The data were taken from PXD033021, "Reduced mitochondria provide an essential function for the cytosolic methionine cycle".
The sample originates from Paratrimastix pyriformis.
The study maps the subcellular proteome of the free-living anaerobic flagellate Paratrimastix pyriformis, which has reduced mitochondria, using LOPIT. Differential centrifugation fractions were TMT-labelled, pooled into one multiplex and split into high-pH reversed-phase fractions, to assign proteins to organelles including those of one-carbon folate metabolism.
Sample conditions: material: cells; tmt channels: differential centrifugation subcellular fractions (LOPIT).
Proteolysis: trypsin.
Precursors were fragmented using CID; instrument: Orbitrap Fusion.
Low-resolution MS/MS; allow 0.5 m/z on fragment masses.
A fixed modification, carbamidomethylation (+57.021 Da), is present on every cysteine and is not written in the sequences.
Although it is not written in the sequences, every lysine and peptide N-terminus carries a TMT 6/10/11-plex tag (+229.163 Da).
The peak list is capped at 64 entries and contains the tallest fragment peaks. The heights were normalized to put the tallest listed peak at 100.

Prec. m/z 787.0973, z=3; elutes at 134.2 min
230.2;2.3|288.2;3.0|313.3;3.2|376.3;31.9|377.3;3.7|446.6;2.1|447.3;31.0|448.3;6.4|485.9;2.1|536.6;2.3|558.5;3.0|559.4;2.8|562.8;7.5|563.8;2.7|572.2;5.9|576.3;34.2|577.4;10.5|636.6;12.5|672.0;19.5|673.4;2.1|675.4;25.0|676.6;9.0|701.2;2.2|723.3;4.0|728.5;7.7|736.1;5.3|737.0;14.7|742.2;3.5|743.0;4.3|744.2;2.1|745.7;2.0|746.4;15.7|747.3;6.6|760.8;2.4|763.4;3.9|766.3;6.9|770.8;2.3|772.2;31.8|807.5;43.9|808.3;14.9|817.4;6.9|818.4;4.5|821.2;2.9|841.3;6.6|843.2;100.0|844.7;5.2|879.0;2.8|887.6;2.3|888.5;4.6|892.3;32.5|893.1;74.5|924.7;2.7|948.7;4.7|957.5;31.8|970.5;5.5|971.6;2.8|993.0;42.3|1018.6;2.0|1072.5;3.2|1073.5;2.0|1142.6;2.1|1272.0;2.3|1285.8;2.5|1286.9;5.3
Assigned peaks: 376.3 [y1+ +K], 447.3 [y2+ +A], 576.3 [y3+ +E], 675.4 [y4+ +V], 746.4 [y5+ +A], 817.4 [y6+ +A], 888.5 [y7+ +A], 970.5 [b8+], 1142.6 [b10+ +TA], 636.6 [b11++ +E], 672.0 [b12++ +A], 772.2 [b14++ +EA], 807.5 [b15++ +A], 843.2 [b16++ +A], 892.3 [b17++ +V], 957.5 [b18++ +E], 377.3 [y1+ isotope], 448.3 [y2+ isotope], 577.4 [y3+ isotope], 747.3 [y5+ isotope], 818.4 [y6+ isotope], 971.6 [b8+ isotope]
Assignment: AVEAAAVETAEAEAAAVEAK
Confidence: confident, 99%
Mods: only the fixed ones
Monoisotopic mass: 2358.2684 Da
Intensity explained: 62%
Cleavages seen: 11 of 19
Organism: Paratrimastix pyriformis
Neutral mass: 2358.270 Da
Residues the ladder does not order: A1-E8, T9-A10